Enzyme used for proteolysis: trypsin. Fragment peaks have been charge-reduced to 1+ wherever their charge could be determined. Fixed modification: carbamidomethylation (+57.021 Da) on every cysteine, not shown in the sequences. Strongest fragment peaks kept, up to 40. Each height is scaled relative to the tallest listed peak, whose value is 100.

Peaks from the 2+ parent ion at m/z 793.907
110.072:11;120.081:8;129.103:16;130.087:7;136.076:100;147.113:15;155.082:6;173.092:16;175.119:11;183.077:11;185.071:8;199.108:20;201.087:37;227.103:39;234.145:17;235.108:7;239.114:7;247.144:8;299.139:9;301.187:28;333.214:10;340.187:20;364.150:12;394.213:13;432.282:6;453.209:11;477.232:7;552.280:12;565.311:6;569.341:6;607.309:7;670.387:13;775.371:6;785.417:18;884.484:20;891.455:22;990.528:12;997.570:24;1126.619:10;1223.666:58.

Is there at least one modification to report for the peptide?
No.

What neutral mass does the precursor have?
1585.799 Da = 2 × (m/z − 1.00728).

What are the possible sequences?
EAYPELVDTHVVSK
Reliability: secure

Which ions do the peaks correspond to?
y1 +K (147.113); y2 +S (234.145); y3 +V (333.214); y4 +V (432.282); y5 +H (569.341); y6 +T (670.387); y7 +D (785.417); y8 +V (884.484); y9 +L (997.570); y10 +E (1126.619); y11 +P (1223.666); b2 +EA (201.087); b3 +Y (364.150); y1-18 (129.103); y1-17 (130.087); b2-18 (183.077); a2 (173.092); internal PE-28 (199.108); internal PE (227.103); internal AY (235.108); internal TH (239.114); internal PEL (340.187); internal VDTH (453.209); imm H (110.072); imm Y (136.076)

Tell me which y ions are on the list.
y1, y2, y3, y4, y5, y6, y7, y8, y9, y10 and y11.

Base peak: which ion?
Assignment for m/z 136.076: imm Y, i.e. the immonium ion of tyrosine.

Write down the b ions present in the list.
b2 and b3.

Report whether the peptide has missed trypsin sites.
None present.